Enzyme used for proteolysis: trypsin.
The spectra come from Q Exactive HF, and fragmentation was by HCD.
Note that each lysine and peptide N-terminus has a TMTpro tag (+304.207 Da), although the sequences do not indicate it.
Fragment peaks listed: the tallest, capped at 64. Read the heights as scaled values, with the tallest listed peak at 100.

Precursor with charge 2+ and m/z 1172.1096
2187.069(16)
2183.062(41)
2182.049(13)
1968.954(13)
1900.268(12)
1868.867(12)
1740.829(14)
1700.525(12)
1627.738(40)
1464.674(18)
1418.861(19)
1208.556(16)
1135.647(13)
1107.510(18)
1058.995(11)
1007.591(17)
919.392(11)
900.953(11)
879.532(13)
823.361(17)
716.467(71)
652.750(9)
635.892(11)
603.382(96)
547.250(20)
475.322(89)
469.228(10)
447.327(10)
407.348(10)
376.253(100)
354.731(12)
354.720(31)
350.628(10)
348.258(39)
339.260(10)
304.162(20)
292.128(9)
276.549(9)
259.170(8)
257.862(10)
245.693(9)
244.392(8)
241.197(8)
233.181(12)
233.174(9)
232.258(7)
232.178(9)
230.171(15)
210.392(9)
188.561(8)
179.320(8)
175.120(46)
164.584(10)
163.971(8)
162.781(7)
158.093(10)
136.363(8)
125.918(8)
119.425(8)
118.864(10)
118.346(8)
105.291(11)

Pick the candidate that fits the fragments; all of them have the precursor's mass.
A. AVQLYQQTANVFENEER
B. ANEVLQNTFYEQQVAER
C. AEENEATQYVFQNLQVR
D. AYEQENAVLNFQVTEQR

AVQLYQQTANVFENEER, candidate A. The b and y ion matches total 17 for A, 3 for B, 2 for C and 2 for D.

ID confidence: near certain
Fragment ions: 158.093 (y1-NH3+), 175.120 (y1+), 292.128 (internal YQ), 304.162 (y2+), 348.258 (a1+), 376.253 (b1+), 447.327 (a2+), 475.322 (b2+), 547.250 (y4+), 603.382 (b3+), 716.467 (b4+), 823.361 (y6+), 879.532 (b5+), 1007.591 (b6+), 1107.510 (y9+), 1135.647 (b7+), 1208.556 (y10+), 1464.674 (y12+), 1627.738 (y13+), 1740.829 (y14+), 1868.867 (y15+)